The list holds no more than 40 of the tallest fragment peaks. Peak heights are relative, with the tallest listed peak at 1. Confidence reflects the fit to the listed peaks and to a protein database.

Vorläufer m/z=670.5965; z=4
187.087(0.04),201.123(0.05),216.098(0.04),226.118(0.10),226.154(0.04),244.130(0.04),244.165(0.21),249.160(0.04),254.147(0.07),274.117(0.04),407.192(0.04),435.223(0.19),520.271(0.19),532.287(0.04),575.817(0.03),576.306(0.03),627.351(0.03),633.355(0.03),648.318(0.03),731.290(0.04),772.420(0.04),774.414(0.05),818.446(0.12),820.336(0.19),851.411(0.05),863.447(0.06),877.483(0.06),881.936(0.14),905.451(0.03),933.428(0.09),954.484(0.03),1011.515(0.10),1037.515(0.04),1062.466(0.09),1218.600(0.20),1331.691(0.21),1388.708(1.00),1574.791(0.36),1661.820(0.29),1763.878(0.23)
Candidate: DKYILQGVTSWGLGC(+57.02)ARPNKPGVY [0.99]
Modified residues: carbamidomethylation on C15
Precursor error: -2.6 ppm
Cleavages seen: 13 of 23
Specificity: one end was not made by the enzyme
Labelled peaks:
m/z 435.223: y4
m/z 774.414: y7
m/z 1218.600: y11
m/z 1331.691: y12
m/z 1388.708: y13
m/z 1574.791: y14
m/z 1661.820: y15
m/z 881.936: y16²⁺
m/z 244.130: b2
m/z 407.192: b3
m/z 520.271: b4
m/z 633.355: b5
m/z 818.446: b7
m/z 226.118: b2-H2O
m/z 201.123: internal VT
m/z 226.154: internal KP
m/z 254.147: internal PGV
m/z 274.117: internal SW

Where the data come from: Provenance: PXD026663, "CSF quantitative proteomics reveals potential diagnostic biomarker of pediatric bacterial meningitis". Origin (species): Homo sapiens. Experimental condition: material: cerebrospinal fluid. Proteins were proteolysed with trypsin. For these measurements the instrument was Q Exactive. Note that fragments of known charge are reported as if singly charged.